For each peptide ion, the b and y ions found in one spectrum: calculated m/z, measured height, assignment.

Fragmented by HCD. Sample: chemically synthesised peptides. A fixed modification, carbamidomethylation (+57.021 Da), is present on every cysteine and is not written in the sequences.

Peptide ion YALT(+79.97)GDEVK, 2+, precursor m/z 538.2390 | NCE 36
147.1128	52	y1
235.1077	100	b2
246.1812	53	y2
375.2238	20	y3
490.2508	10	y4
547.2722	59	y5
728.2863	6	y6
912.4074	9	y8

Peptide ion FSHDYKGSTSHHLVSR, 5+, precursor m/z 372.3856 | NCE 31
175.1190	64	y1
181.1133	6	y3^2+
186.5870	2	b3^2+
235.1077	4	b2
237.6554	4	y4^2+
244.1004	2	b4^2+
262.1510	88	y2
279.1559	2	y7^3+
306.1848	78	y5^2+
308.1400	3	b8^3+
312.8385	2	y8^3+
341.8492	2	y9^3+
360.8564	2	y10^3+
361.2194	100	y3
372.1666	9	b3
374.7143	38	y6^2+
403.5547	8	y11^3+
418.2303	26	y7^2+
457.9091	6	y12^3+
462.2058	1	b12^3+
468.7541	15	y8^2+
474.3035	93	y4
487.1936	16	b4
496.2514	4	y13^3+
512.2701	9	y9^2+
540.7809	40	y10^2+
541.9377	2	y14^3+
604.8284	7	y11^2+
611.3624	44	y5
624.2756	5	b11^2+
650.2569	1	b5
748.4213	5	y6
835.4533	4	y7

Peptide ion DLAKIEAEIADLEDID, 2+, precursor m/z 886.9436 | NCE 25
134.0448	2	y1
229.1183	56	b2
247.1288	35	y2
300.1554	25	b3
362.1558	11	y3
428.2504	11	b4
435.7320	5	b8^2+
491.1984	15	y4
492.2740	23	b9^2+
527.7926	19	b10^2+
541.3344	24	b5
585.3060	68	b11^2+
604.2825	9	y5
641.8481	28	b12^2+
670.3770	41	b6
706.3694	15	b13^2+
719.3094	4	y6
741.4141	31	b7
763.8829	20	b14^2+
790.3465	9	y7
820.4249	6	b15^2+
829.4302	2	y15^2+
870.4567	71	b8
903.4305	6	y8
983.5408	76	b9
1032.4731	2	y9
1054.5779	54	b10
1169.6049	100	b11
1282.6890	23	b12
1411.7314	19	b13
1473.7319	1	y13
1526.7584	55	b14

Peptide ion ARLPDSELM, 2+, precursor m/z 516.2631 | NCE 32
150.0583	40	y1
228.1455	3	b2
263.1424	14	y2
320.6743	2	b6^2+
341.2296	3	b3
385.1956	5	b7^2+
441.7376	1	b8^2+
553.3093	14	b5
640.3413	10	b6
769.3839	100	b7
882.4680	23	b8

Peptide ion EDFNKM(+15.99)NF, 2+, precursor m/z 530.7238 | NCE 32
166.0863	100	y1
245.0768	64	b2
280.1292	18	y2
391.1629	18	b6^2+
392.1452	5	b3
408.6891	5	y6^2+
427.1646	26	y3
555.2595	44	y4
634.2831	21	b5
669.3025	53	y5
781.3185	15	b6
816.3709	27	y6
895.3615	9	b7
931.3978	9	y7

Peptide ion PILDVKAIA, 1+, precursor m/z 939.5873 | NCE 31
211.1441	25	b2
324.2282	13	b3
402.2711	26	y4
439.2551	100	b4
501.3395	12	y5
538.3235	53	b5
666.4185	32	b6
737.4556	92	b7
850.5397	49	b8

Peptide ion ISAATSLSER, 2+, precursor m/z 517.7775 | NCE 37
175.1190	30	y1
201.1234	24	b2
272.1605	8	b3
304.1616	6	y2
343.1976	2	b4
346.6823	2	y6^2+
391.1936	11	y3
504.2776	14	y4
591.3097	34	y5
692.3574	60	y6
763.3945	49	y7
834.4316	81	y8
921.4636	100	y9

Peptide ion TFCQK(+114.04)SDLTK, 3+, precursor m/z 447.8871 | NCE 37
147.1128	79	y1
248.1605	92	y2
249.1234	26	b2
361.2445	47	y3
409.1540	11	b3
476.2715	32	y4
537.2126	3	b4
547.2690	4	y8^2+
563.3035	100	y5
805.4414	23	y6
933.5000	4	y7
1093.5306	3	y8

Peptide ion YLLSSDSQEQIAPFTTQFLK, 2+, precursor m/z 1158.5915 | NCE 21
147.1128	3	y1
260.1969	3	y2
277.1547	4	b2
407.2653	4	y3
535.3239	3	y4
636.3715	7	y5
679.3297	4	b6
737.4192	6	y6
894.4203	6	b8
963.9758	12	y17^2+
981.5404	100	y8
1020.5178	19	y18^2+
1023.4630	10	b9
1151.5215	12	b10
1165.6616	21	y10
1264.6056	39	b11
1293.7201	14	y11
1335.6427	51	b12
1422.7627	14	y12
1550.8213	6	y13
1579.7639	3	b14
1637.8534	7	y14
1680.8115	3	b15
1752.8802	4	y15
1781.8593	3	b16
1839.9124	4	y16
1926.9443	3	y17

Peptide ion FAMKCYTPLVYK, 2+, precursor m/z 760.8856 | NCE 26
147.1128	18	y1
219.1128	29	b2
310.1761	74	y2
350.1533	9	b3
409.2445	20	y3
478.2483	10	b4
500.2250	7	b8^2+
556.7670	12	b9^2+
586.3126	44	y9^2+
606.3012	7	b10^2+
619.3813	34	y5
638.2789	19	b5
651.8329	61	y10^2+
687.3514	24	y11^2+
720.4291	18	y6
801.3422	9	b6
883.4924	32	y7
902.3899	26	b7
1043.5231	100	y8
1112.5267	22	b9
1171.6180	27	y9
1211.5951	42	b10
1302.6584	8	y10
1374.6584	7	b11